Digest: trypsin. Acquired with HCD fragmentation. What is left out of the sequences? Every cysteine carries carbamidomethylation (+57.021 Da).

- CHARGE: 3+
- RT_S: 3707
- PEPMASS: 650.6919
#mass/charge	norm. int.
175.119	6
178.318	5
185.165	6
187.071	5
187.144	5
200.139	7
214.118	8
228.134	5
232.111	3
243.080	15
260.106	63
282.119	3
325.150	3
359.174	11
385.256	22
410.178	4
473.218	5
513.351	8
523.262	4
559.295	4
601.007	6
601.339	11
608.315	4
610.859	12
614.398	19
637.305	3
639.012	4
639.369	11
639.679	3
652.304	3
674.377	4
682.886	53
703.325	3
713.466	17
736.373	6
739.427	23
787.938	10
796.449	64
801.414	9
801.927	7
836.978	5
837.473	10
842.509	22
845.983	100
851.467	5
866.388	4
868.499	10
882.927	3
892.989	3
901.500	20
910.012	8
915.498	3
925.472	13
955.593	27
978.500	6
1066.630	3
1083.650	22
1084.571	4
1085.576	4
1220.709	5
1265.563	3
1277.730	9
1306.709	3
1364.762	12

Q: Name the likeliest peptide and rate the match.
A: MQVNISGHQLEVTKPLR
Estimated confidence: confident

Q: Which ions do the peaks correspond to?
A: y1+ at 175.119, y3+ at 385.256, y4+ at 513.351, y5+ at 614.398, y6+ at 713.466, y7+ at 842.509, y8+ at 955.593, y9+ at 1083.650, y10+ at 1220.709, y10++ at 610.859, y11+ at 1277.730, y11++ at 639.369, y12+ at 1364.762, y12++ at 682.886, y13++ at 739.427, y14++ at 796.449, y15++ at 845.983, y16++ at 910.012, b2+ at 260.106, b3+ at 359.174, b4+ at 473.218, y9-NH3+ at 1066.630, y12-NH3++ at 674.377, y14-NH3++ at 787.938, y15-H2O++ at 836.978, y15-NH3++ at 837.473, y16-NH3++ at 901.500, b2-NH3+ at 243.080, a2+ at 232.111, internal-QV-CO at 200.139, internal-VN at 214.118, internal-QV at 228.134, internal-SGH at 282.119, internal-SGHQ at 410.178